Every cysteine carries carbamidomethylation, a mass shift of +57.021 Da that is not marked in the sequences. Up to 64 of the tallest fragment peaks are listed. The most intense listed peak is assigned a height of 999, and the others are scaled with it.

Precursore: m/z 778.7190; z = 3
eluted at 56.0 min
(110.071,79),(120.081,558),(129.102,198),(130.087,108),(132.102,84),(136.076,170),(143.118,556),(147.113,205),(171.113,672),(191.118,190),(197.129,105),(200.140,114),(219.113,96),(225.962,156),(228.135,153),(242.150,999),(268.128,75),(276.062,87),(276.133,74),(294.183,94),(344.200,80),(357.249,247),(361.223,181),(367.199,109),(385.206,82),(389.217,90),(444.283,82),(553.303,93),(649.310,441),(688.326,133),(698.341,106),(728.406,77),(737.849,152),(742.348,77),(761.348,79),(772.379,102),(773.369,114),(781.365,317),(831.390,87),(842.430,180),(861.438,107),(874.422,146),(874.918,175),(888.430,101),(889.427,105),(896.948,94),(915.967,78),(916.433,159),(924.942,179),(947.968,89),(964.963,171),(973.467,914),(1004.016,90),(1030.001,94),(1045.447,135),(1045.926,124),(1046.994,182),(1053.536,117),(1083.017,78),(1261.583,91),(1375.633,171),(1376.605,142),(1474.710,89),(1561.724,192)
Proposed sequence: GIAFPTSVSVNNCVCHFSPLK
Match probability: 99%
Monoisotopic mass: 2333.1297 Da
Precursor mass error: +2.4 ppm
Share of listed intensity explained: 70%
Bond coverage: 14 of 20
Interpreted peaks:
(110.071,79) <imm(H)>,(120.081,558) <imm(F)>,(129.102,198) <y1-H2O+>,(130.087,108) <y1-NH3+>,(132.102,84) <n/a>,(136.076,170) <n/a>,(143.118,556) <a2+>,(147.113,205) <y1+>,(171.113,672) <b2+>,(191.118,190) <AF-CO internal>,(197.129,105) <n/a>,(200.140,114) <n/a>,(219.113,96) <AF internal>,(225.962,156) <n/a>,(228.135,153) <n/a>,(242.150,999) <b3+>,(268.128,75) <n/a>,(276.062,87) <n/a>,(276.133,74) <n/a>,(294.183,94) <n/a>,(344.200,80) <n/a>,(357.249,247) <y3+>,(361.223,181) <a4+>,(367.199,109) <n/a>,(385.206,82) <PTSV internal>,(389.217,90) <b4+>,(444.283,82) <y4+>,(553.303,93) <n/a>,(649.310,441) <n/a>,(688.326,133) <y11++>,(698.341,106) <y18+++>,(728.406,77) <y6+>,(737.849,152) <y12++>,(742.348,77) <n/a>,(761.348,79) <n/a>,(772.379,102) <n/a>,(773.369,114) <n/a>,(781.365,317) <y13++>,(831.390,87) <n/a>,(842.430,180) <b9-H2O+>,(861.438,107) <n/a>,(874.422,146) <y15++>,(874.918,175) <y15++ isotope>,(888.430,101) <y7+>,(889.427,105) <y7+ isotope>,(896.948,94) <n/a>,(915.967,78) <n/a>,(916.433,159) <y16-NH3++>,(924.942,179) <y16++>,(947.968,89) <n/a>,(964.963,171) <y17-NH3++>,(973.467,914) <y17++>,(1004.016,90) <n/a>,(1030.001,94) <n/a>,(1045.447,135) <n/a>,(1045.926,124) <n/a>,(1046.994,182) <y18++>,(1053.536,117) <n/a>,(1083.017,78) <n/a>,(1261.583,91) <y10+>,(1375.633,171) <y11+>,(1376.605,142) <n/a>,(1474.710,89) <y12+>,(1561.724,192) <y13+>

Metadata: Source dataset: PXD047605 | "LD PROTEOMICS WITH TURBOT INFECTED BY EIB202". Sample source (organism): Scophthalmus maximus. Sample conditions: material: liver lipid droplets; time: 48 hours post-injection; treatment: PBS injection (control). Digestion: trypsin. Recorded with HCD fragmentation (instrument: Q Exactive HF).